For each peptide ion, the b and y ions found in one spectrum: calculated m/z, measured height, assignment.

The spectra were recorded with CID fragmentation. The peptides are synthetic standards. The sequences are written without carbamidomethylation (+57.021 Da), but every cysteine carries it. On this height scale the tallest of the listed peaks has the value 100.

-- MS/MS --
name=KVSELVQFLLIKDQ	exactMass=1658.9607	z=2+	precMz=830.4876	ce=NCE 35
m/z,intensity,label
262.10,4,y2
315.20,1,b3
390.20,33,y3
444.25,2,b4
466.27,1,b8^2+
503.28,18,y4
522.81,1,b9^2+
552.33,1,y9^2+
557.33,6,b5
579.35,2,b10^2+
616.37,18,y5
635.89,1,b11^2+
656.40,15,b6
673.39,1,y11^2+
699.94,2,b12^2+
729.45,13,y6
757.45,100,b13^2+
766.44,8,y13^2+
784.46,9,b7
876.52,15,y7
931.52,13,b8
1004.58,15,y8
1044.61,26,b9
1103.65,11,y9
1157.69,37,b10
1216.73,5,y10
1270.78,70,b11
1345.77,3,y11
1398.87,4,b12
1432.80,10,y12
1513.90,2,b13
1531.87,5,y13

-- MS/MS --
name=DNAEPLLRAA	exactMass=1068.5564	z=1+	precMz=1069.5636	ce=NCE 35
m/z,intensity,label
301.11,1,b3
317.19,1,y3
430.16,1,b4
430.28,1,y4
527.21,1,b5
543.36,1,y5
640.29,43,b6
640.41,43,y6
753.38,1,b7
769.46,1,y7
840.49,3,y8
909.48,9,b8
954.54,100,y9
980.52,5,b9

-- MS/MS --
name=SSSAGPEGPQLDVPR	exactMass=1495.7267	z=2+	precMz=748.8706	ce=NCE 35
m/z,intensity,label
262.10,1,b3
272.17,55,y2
333.14,3,b4
371.24,39,y3
390.16,7,b5
412.73,1,y7^2+
441.25,1,y8^2+
486.27,36,y4
487.21,6,b6
505.77,1,y9^2+
554.29,85,y10^2+
582.80,100,y11^2+
599.35,24,y5
616.26,15,b7
618.32,34,y12^2+
661.84,55,y13^2+
673.28,13,b8
727.41,3,y6
770.33,1,b9
824.46,71,y7
881.48,89,y8
898.39,9,b10
1010.53,8,y9
1011.47,20,b11
1107.58,76,y10
1126.50,31,b12
1164.60,51,y11
1225.57,63,b13
1235.64,3,y12
1322.62,3,b14
1322.67,3,y13

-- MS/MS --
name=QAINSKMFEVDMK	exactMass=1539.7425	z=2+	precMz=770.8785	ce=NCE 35
m/z,intensity,label
278.15,100,y2
313.19,11,b3
387.20,1,b7^2+
393.18,29,y3
427.23,6,b4
450.20,2,y7^2+
492.25,41,y4
514.25,6,y8^2+
514.26,6,b5
525.26,6,b9^2+
557.77,6,y9^2+
614.79,11,y10^2+
621.29,22,y5
632.31,13,b11^2+
642.36,37,b6
671.33,57,y11^2+
697.83,14,b12^2+
706.85,44,y12^2+
773.40,1,b7
899.40,55,y7
920.47,3,b8
1027.50,21,y8
1049.51,20,b9
1114.53,29,y9
1148.58,14,b10
1228.57,48,y10
1263.60,82,b11
1341.65,15,y11
1394.64,11,b12
1412.69,2,y12

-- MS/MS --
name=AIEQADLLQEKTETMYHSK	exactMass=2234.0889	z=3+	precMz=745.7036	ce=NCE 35
m/z,intensity,label
234.14,1,y2
267.64,1,y4^2+
314.17,2,b3
333.16,1,y5^2+
371.20,2,y3
383.68,2,y6^2+
442.23,3,b4
448.20,1,y7^2+
498.73,1,y8^2+
513.27,3,b5
534.27,4,y4
562.77,5,y9^2+
627.30,6,y10^2+
628.29,3,b6
665.31,3,y5
691.32,8,y11^2+
735.38,1,b13^2+
741.38,1,b7
766.36,7,y6
785.90,1,b14^2+
804.41,11,y13^2+
851.42,1,b15^2+
854.46,4,b8
861.92,31,y14^2+
895.40,4,y7
897.44,40,y15^2+
932.95,2,b16^2+
961.47,42,y16^2+
982.52,1,b9
996.45,4,y8
1025.99,100,y17^2+
1045.00,2,b18^2+
1082.53,1,y18^2+
1111.56,2,b10
1124.54,1,y9
1239.66,1,b11
1253.58,1,y10
1340.71,1,b12
1381.64,1,y11
1494.73,1,y12
1607.81,1,y13

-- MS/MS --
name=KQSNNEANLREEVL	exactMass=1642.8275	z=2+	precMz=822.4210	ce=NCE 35
m/z,intensity,label
231.17,1,y2
257.16,3,b2
344.19,1,b3
360.21,1,y3
386.68,1,b7^2+
458.24,1,b4
472.26,1,y8^2+
489.26,1,y4
500.25,1,b9^2+
572.28,3,b5
578.30,6,b10^2+
593.81,1,y10^2+
642.82,13,b11^2+
645.36,25,y5
694.34,2,y12^2+
701.32,13,b6
707.34,60,b12^2+
756.87,100,b13^2+
758.37,38,y13^2+
758.44,38,y6
772.36,7,b7
872.48,23,y7
886.40,4,b8
943.52,39,y8
999.49,9,b9
1072.56,16,y9
1155.59,5,b10
1186.61,16,y10
1284.63,3,b11
1300.65,11,y11
1387.68,56,y12
1413.67,1,b12
1512.74,1,b13
1515.74,13,y13

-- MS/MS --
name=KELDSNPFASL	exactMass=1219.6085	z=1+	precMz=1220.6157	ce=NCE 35
m/z,intensity,label
371.23,1,b3
437.24,1,y4
486.26,10,b4
534.29,21,y5
573.29,8,b5
648.34,3,y6
687.33,36,b6
735.37,5,y7
784.38,5,b7
850.39,1,y8
931.45,26,b8
963.48,5,y9
1002.49,100,b9
1089.52,72,b10
1092.52,3,y10